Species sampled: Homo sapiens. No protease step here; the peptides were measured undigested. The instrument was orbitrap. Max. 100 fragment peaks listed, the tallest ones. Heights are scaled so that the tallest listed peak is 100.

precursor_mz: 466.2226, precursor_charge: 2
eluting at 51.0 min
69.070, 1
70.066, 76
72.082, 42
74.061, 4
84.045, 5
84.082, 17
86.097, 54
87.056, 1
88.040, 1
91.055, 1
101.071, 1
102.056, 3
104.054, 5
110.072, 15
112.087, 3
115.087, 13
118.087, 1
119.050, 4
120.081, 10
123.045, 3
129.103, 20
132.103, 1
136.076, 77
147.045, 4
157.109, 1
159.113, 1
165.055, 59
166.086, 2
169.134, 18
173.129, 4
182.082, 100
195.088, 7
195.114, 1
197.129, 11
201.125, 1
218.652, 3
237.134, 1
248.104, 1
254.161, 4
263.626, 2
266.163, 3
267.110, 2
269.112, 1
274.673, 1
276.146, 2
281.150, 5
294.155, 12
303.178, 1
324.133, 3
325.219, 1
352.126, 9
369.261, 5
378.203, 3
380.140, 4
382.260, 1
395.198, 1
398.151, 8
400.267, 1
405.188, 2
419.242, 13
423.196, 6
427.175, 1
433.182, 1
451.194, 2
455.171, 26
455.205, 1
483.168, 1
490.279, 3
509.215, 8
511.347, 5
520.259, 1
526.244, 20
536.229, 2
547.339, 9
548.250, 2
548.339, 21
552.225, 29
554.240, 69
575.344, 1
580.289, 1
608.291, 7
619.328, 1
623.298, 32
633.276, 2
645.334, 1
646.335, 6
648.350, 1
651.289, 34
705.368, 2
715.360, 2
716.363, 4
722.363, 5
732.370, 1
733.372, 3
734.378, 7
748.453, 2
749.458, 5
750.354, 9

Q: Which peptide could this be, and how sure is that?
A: MEHGVPVY, 0.99

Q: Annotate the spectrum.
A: 182.082 y1, 281.150 y2, 378.203 y3, 398.151 b3, 455.171 b4, 554.240 b5, 651.289 b6, 750.354 b7, 380.140 b3-H2O, 536.229 b5-H2O, 633.276 b6-H2O, 427.175 a4, 526.244 a5, 623.298 a6, 722.363 a7, 169.134 int VP-CO, 195.088 int HG, 197.129 int VP, 267.110 int EH, 294.155 int HGV, 324.133 int EHG, 423.196 int EHGV, 70.066 immonium P, 72.082 immonium V, 84.045 immonium E-H2O, 102.056 immonium E, 104.054 immonium M, 110.072 immonium H, 136.076 immonium Y